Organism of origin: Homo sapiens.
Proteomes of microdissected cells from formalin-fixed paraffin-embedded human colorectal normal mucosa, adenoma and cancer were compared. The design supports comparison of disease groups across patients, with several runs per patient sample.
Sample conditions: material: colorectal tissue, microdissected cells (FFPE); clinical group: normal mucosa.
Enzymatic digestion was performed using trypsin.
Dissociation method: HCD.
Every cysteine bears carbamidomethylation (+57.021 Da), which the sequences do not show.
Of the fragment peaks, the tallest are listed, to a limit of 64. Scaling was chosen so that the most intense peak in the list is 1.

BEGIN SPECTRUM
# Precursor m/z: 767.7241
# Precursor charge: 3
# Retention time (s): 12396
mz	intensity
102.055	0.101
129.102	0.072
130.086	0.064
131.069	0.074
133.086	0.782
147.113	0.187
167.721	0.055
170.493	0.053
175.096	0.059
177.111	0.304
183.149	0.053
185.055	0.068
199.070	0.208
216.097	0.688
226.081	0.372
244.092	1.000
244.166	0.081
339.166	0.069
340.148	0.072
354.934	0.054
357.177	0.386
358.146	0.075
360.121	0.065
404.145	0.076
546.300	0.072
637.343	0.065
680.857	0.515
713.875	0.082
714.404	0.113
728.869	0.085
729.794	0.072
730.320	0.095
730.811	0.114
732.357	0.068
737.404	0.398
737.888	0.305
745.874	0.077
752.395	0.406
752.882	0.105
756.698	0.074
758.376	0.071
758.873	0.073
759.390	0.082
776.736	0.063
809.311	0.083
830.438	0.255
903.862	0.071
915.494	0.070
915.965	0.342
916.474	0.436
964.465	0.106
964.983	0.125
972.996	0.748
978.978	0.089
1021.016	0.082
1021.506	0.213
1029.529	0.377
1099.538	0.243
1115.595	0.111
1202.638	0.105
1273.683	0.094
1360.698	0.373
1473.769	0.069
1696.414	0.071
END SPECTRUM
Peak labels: 102.06 [E immonium], 129.10 [y1-18], 130.09 [y1-17], 147.11 [y1], 216.10 [a2], 226.08 [b2-18], 244.09 [b2], 339.17 [b3-18], 340.15 [b3-17], 357.18 [b3], 358.15 [internal GNW], 637.34 [y12(2+)], 680.86 [y13(2+)], 737.40 [y14(2+)], 830.44 [y15(2+)], 915.49 [y8], 915.97 [y17(2+)], 916.47 [y17(2+) M+1], 964.47 [y18-17(2+)], 973.00 [y18(2+)], 1021.02 [y19-17(2+)], 1029.53 [y19(2+)], 1099.54 [b10], 1115.60 [y10], 1202.64 [y11], 1273.68 [y12], 1360.70 [y13], 1473.77 [y14]
Putative peptide: NEINGNWISASSINEARINAK - 99%
Chemical formula: C97H157N31O34
Error: -0.2 ppm
Bonds covered: 11 of 20
Source protein: Programmed cell death protein 4 (PDCD4, Q53EL6)
Protein's organism: Homo sapiens
Order not fixed by the main ion series: N1-E2, G5-N6, S12-I13, N14-A20